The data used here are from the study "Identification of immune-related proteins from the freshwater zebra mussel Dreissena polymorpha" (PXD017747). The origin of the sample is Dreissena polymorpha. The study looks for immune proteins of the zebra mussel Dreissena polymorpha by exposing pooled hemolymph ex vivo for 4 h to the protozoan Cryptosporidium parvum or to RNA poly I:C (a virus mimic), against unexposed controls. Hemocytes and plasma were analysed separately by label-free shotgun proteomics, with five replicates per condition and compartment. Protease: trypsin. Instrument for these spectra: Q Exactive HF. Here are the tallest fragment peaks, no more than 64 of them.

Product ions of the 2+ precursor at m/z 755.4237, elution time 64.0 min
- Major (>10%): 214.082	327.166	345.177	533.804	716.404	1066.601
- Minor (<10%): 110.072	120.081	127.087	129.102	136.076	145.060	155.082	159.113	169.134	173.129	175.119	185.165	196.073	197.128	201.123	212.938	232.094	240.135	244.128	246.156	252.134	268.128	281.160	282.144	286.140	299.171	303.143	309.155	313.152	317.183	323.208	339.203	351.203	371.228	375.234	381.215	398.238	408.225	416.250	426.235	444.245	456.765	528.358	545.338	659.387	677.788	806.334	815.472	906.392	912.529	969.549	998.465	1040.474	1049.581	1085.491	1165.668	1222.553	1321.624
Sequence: GSSLVPGPVGNAVSLR
P(correct): 0.99
Mods: none; Chemical formula: C65H112N20O21; Theoretical neutral mass: 1508.8311 Da; Precursor mass error: +1.2 ppm; Bonds covered: 12 of 15; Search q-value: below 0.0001; Protein's organism: Dreissena polymorpha; Measured neutral mass: 1508.833 Da
Peak assignments:
m/z 175.119: y1
m/z 375.234: y3
m/z 545.338: y5
m/z 659.387: y6
m/z 716.404: y7
m/z 815.472: y8
m/z 912.529: y9
m/z 456.765: y9++
m/z 969.549: y10
m/z 1066.601: y11
m/z 533.804: y11++
m/z 1165.668: y12
m/z 145.060: b2
m/z 232.094: b3
m/z 345.177: b4
m/z 444.245: b5
m/z 1049.581: y11-NH3
m/z 214.082: b3-H2O
m/z 327.166: b4-H2O
m/z 426.235: b5-H2O
m/z 317.183: a4
m/z 416.250: a5
m/z 127.087: internal PG-CO
m/z 155.082: internal PG
m/z 169.134: internal VP-CO
m/z 173.129: internal SL-CO
m/z 197.128: internal VP
m/z 201.123: internal SL
m/z 252.134: internal PGP
m/z 351.203: internal VPGP
m/z 371.228: internal AVSL
m/z 408.225: internal PGPVG